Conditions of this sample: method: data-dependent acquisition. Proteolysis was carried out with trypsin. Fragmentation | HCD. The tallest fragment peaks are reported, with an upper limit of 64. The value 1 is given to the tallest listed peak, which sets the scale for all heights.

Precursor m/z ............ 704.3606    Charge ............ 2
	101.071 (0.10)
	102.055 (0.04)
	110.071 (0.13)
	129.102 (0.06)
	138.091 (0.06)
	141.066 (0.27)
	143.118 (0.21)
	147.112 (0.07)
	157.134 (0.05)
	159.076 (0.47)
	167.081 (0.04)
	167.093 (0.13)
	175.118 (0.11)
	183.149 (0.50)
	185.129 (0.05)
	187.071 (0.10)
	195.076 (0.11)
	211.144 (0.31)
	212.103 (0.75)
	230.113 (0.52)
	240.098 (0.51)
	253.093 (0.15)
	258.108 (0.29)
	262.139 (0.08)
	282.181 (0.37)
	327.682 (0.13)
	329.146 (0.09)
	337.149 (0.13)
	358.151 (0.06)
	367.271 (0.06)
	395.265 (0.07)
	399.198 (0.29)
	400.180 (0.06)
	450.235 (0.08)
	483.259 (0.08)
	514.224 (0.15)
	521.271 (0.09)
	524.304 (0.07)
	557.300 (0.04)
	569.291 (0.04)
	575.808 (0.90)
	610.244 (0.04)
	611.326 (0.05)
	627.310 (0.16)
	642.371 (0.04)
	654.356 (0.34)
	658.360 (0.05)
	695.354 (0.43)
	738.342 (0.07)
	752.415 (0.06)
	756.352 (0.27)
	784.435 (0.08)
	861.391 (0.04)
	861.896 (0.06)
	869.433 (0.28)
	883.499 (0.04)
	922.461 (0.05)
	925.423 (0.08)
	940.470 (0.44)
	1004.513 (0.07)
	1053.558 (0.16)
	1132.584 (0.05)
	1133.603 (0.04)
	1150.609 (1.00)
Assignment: E[+57.0215]APLAIELDHDK
P(correct): 80%
Could also be: [+57.0215]-EAPLAIELDHDK (10%)
Too few site-determining ions to place the modification firmly.
Neutral mass: 1406.707 Da
Annotated peaks under the best match: 1150.609 -> y10 | 575.808 -> y10++ | 230.113 -> a2 | 240.098 -> b2-H2O | 183.149 -> PL-CO internal | 159.076 -> a1 | 940.470 -> y8 | 695.354 -> prec-H2O++ | 282.181 -> APL internal | 211.144 -> PL internal | 399.198 -> y3 | 258.108 -> b2 | 869.433 -> y7 | 756.352 -> y6 | 1053.558 -> y9 | 627.310 -> y5 | 514.224 -> y4 | 253.093 -> DH internal | 110.071 -> Imm-H | 337.149 -> b3-H2O | 521.271 -> b5-H2O | 450.235 -> b4-H2O | 262.139 -> y2 | 147.112 -> y1 | 395.265 -> PLAI internal | 738.342 -> y6-H2O | 524.304 -> PLAIE internal | 129.102 -> y1-H2O | 922.461 -> y8-H2O | 185.129 -> LA internal | 611.326 -> y11++ | 157.134 -> LA-CO internal | 102.055 -> Imm-E